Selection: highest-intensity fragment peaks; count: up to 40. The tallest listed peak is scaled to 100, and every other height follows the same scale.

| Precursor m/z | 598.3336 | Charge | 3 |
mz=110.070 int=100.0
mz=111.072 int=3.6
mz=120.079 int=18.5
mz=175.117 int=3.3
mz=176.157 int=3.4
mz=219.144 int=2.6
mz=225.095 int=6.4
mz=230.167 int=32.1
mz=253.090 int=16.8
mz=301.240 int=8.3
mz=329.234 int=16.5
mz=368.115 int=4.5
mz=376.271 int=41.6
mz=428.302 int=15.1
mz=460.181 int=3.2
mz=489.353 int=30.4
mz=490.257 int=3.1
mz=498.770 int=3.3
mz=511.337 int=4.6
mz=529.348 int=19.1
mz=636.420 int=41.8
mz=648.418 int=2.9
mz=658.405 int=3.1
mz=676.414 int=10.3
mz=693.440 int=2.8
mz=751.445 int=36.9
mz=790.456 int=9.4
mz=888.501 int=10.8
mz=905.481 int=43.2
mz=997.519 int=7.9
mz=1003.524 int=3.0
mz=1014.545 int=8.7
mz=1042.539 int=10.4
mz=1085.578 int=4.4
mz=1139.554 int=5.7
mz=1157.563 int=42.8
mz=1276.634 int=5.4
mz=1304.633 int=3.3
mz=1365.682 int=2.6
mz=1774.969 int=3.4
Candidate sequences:
* (+229.16)-VVTFNDHDFLK(+229.16), confident
PTMs: a TMT 6/10/11-plex tag on the N-terminus and a TMT 6/10/11-plex tag on K11
Theoretical neutral mass: 1791.9925 Da
Bond coverage: 10 of 10
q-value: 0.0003
Protein match: AAA+ ATPase domain-containing protein (NEMVEDRAFT_v1g245829, A7SK91)
Location: 3290-3300
Protein's organism: Nematostella vectensis
Measured neutral mass: 1791.979 Da
Peaks accounted for: [(110.070, "H immonium"), (111.072, "H immonium isotope"), (120.079, "F immonium"), (225.095, "internal DH-CO"), (230.167, "cleaved tag"), (253.090, "internal DH"), (301.240, "a1"), (329.234, "b1"), (368.115, "internal DHD"), (376.271, "y1"), (428.302, "b2"), (489.353, "y2"), (511.337, "b3-H2O"), (529.348, "b3"), (636.420, "y3"), (648.418, "a4"), (658.405, "b4-H2O"), (676.414, "b4"), (751.445, "y4"), (790.456, "b5"), (888.501, "y5"), (905.481, "b6"), (1003.524, "y6"), (1014.545, "a7"), (1042.539, "b7"), (1139.554, "b8-H2O"), (1157.563, "b8"), (1276.634, "a9"), (1304.633, "b9"), (1365.682, "y9")]

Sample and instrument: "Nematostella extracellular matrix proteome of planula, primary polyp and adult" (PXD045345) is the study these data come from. The sample analysed here came from Nematostella vectensis. Conditions of this sample: material: decellularized mesoglea (extracellular matrix). Protein cleavage by trypsin. Which instrument? Q Exactive.